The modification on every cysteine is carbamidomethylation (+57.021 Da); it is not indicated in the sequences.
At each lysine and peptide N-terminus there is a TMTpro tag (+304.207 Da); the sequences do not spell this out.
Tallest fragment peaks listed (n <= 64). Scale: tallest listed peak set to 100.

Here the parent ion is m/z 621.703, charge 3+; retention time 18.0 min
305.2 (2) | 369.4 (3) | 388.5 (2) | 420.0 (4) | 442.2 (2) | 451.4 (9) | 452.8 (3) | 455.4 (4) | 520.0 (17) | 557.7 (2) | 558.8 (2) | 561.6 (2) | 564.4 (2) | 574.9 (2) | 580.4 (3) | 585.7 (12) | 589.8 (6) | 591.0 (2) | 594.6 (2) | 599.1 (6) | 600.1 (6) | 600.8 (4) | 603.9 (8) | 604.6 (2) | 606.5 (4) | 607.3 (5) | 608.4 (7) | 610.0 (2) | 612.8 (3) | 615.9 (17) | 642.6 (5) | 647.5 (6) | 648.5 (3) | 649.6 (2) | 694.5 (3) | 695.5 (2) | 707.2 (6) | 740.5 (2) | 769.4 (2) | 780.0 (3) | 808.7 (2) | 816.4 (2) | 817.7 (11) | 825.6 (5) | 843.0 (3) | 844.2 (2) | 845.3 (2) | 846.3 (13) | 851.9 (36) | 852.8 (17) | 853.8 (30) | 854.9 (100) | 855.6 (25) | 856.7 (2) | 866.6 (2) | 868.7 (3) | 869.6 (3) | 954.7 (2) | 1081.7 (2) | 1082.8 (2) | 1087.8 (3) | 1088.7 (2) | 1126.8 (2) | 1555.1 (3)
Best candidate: KTAEMNEK
Certainty: 99%
Elemental formula: C62[13C]21H142N14[15N]6O24S
Explained intensity: 20%
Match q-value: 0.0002
Fragment ions:
305.2 (2) "n/a" | 369.4 (3) "b1^2+" | 388.5 (2) "n/a" | 420.0 (4) "b2^2+" | 442.2 (2) "n/a" | 451.4 (9) "y1" | 452.8 (3) "n/a" | 455.4 (4) "b3^2+" | 520.0 (17) "b4^2+" | 557.7 (2) "n/a" | 558.8 (2) "n/a" | 561.6 (2) "n/a" | 564.4 (2) "n/a" | 574.9 (2) "n/a" | 580.4 (3) "y2" | 585.7 (12) "b5^2+" | 589.8 (6) "n/a" | 591.0 (2) "n/a" | 594.6 (2) "n/a" | 599.1 (6) "n/a" | 600.1 (6) "n/a" | 600.8 (4) "n/a" | 603.9 (8) "n/a" | 604.6 (2) "n/a" | 606.5 (4) "n/a" | 607.3 (5) "n/a" | 608.4 (7) "n/a" | 610.0 (2) "n/a" | 612.8 (3) "n/a" | 615.9 (17) "precursor-H2O^3+" | 642.6 (5) "b6^2+" | 647.5 (6) "n/a" | 648.5 (3) "n/a" | 649.6 (2) "n/a" | 694.5 (3) "y3" | 695.5 (2) "n/a" | 707.2 (6) "b7^2+" | 740.5 (2) "n/a" | 769.4 (2) "n/a" | 780.0 (3) "n/a" | 808.7 (2) "n/a" | 816.4 (2) "n/a" | 817.7 (11) "n/a" | 825.6 (5) "y4" | 843.0 (3) "n/a" | 844.2 (2) "n/a" | 845.3 (2) "n/a" | 846.3 (13) "n/a" | 851.9 (36) "n/a" | 852.8 (17) "n/a" | 853.8 (30) "n/a" | 854.9 (100) "n/a" | 855.6 (25) "n/a" | 856.7 (2) "n/a" | 866.6 (2) "n/a" | 868.7 (3) "n/a" | 869.6 (3) "n/a" | 954.7 (2) "y5" | 1081.7 (2) "n/a" | 1082.8 (2) "n/a" | 1087.8 (3) "n/a" | 1088.7 (2) "n/a" | 1126.8 (2) "y7" | 1555.1 (3) "n/a"

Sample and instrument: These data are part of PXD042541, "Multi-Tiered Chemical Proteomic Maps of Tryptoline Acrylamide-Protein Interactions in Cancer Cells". Species of origin: Homo sapiens. Experimental condition: strain: Ramos; material: cells. The proteins were cleaved with trypsin. Fragmented using CID. Fragment m/z values are accurate only to about 0.5.